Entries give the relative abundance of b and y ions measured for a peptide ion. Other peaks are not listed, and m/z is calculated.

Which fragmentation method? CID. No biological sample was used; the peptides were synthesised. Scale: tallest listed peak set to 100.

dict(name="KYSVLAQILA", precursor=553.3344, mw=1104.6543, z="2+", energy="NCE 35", msms=[(203.14, 9, "y2"), (292.17, 1, "b2"), (316.22, 5, "y3"), (379.20, 2, "b3"), (395.73, 2, "b7(2+)"), (444.28, 13, "y4"), (452.27, 26, "b8(2+)"), (478.27, 9, "b4"), (508.81, 100, "b9(2+)"), (515.32, 10, "y5"), (591.35, 14, "b5"), (628.40, 5, "y6"), (662.39, 29, "b6"), (727.47, 2, "y7"), (790.45, 16, "b7"), (903.53, 58, "b8"), (1016.61, 2, "b9")])

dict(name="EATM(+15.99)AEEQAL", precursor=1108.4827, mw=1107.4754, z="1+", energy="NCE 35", msms=[(449.17, 2, "b4"), (460.24, 1, "y4"), (520.21, 3, "b5"), (589.28, 1, "y5"), (649.25, 9, "b6"), (660.32, 5, "y6"), (778.29, 11, "b7"), (807.36, 3, "y7"), (906.35, 39, "b8"), (908.40, 12, "y8"), (977.39, 100, "b9")])

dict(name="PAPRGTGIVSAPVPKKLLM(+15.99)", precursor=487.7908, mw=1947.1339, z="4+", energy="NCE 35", msms=[(169.10, 3, "b2"), (373.24, 13, "y6(2+)"), (375.72, 4, "b8(2+)"), (425.25, 3, "b9(2+)"), (490.63, 1, "y14(3+)"), (504.29, 11, "b11(2+)"), (506.81, 2, "y9(2+)"), (552.81, 3, "b12(2+)"), (580.32, 3, "b6"), (594.02, 100, "y17(3+)"), (599.87, 4, "y11(2+)"), (602.35, 1, "b13(2+)"), (617.70, 19, "y18(3+)"), (637.34, 2, "b7"), (648.41, 1, "y5"), (745.46, 15, "y6"), (750.43, 4, "b8"), (890.53, 2, "y17(2+)"), (941.59, 3, "y8")])

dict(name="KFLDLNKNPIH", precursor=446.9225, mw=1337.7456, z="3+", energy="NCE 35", msms=[(156.08, 56, "y1"), (183.61, 3, "y3(2+)"), (240.63, 7, "y4(2+)"), (269.16, 3, "y2"), (276.17, 3, "b2"), (304.68, 10, "y5(2+)"), (361.70, 8, "y6(2+)"), (366.21, 28, "y3"), (389.25, 6, "b3"), (418.24, 86, "y7(2+)"), (430.26, 15, "b7(2+)"), (475.76, 9, "y8(2+)"), (480.26, 32, "y4"), (487.28, 36, "b8(2+)"), (504.28, 39, "b4"), (532.30, 27, "y9(2+)"), (535.80, 9, "b9(2+)"), (592.35, 43, "b10(2+)"), (605.83, 100, "y10(2+)"), (608.35, 12, "y5"), (617.37, 9, "b5"), (722.39, 4, "y6"), (731.41, 9, "b6"), (835.48, 1, "y7"), (859.50, 9, "b7"), (950.51, 2, "y8"), (973.55, 1, "b8")])

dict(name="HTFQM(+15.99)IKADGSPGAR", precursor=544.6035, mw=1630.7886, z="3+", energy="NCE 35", msms=[(175.12, 6, "y1"), (239.11, 14, "b2"), (331.14, 6, "b5(2+)"), (400.23, 25, "y4"), (429.73, 22, "y9(2+)"), (486.27, 8, "y10(2+)"), (487.26, 25, "y5"), (514.24, 11, "b4"), (544.28, 6, "y6"), (559.78, 6, "y11(2+)"), (623.81, 8, "y12(2+)"), (659.31, 42, "y7"), (661.28, 11, "b5"), (665.32, 22, "b12(2+)"), (693.83, 6, "b13(2+)"), (697.35, 53, "y13(2+)"), (729.35, 14, "b14(2+)"), (730.35, 92, "y8"), (747.87, 100, "y14(2+)"), (774.36, 25, "b6"), (858.44, 14, "y9")])

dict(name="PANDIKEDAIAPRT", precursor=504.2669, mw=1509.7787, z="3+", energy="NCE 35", msms=[(169.10, 5, "b2"), (187.11, 1, "y3(2+)"), (222.63, 1, "y4(2+)"), (276.17, 1, "y2"), (279.17, 2, "y5(2+)"), (283.14, 6, "b3"), (372.21, 1, "y7(2+)"), (373.22, 36, "y3"), (384.70, 5, "b7(2+)"), (398.17, 29, "b4"), (436.73, 4, "y8(2+)"), (442.21, 22, "b8(2+)"), (444.26, 67, "y4"), (477.73, 8, "b9(2+)"), (511.25, 19, "b5"), (534.27, 6, "b10(2+)"), (557.34, 100, "y5"), (569.79, 6, "b11(2+)"), (614.83, 6, "y11(2+)"), (618.32, 3, "b12(2+)"), (628.38, 24, "y6"), (639.35, 5, "b6"), (671.85, 40, "y12(2+)"), (696.37, 5, "b13(2+)"), (707.37, 45, "y13(2+)"), (743.40, 13, "y7"), (768.39, 2, "b7"), (872.45, 11, "y8"), (883.42, 1, "b8"), (954.45, 7, "b9"), (1000.54, 2, "y9")])

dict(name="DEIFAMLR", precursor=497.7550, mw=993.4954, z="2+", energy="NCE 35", msms=[(175.12, 2, "y1"), (245.08, 45, "b2"), (245.64, 4, "y4(2+)"), (288.20, 9, "y2"), (358.16, 39, "b3"), (375.72, 11, "y6(2+)"), (419.24, 16, "y3"), (440.24, 3, "y7(2+)"), (490.28, 23, "y4"), (505.23, 3, "b4"), (576.27, 8, "b5"), (637.35, 100, "y5"), (707.31, 7, "b6"), (750.43, 50, "y6"), (820.39, 5, "b7")])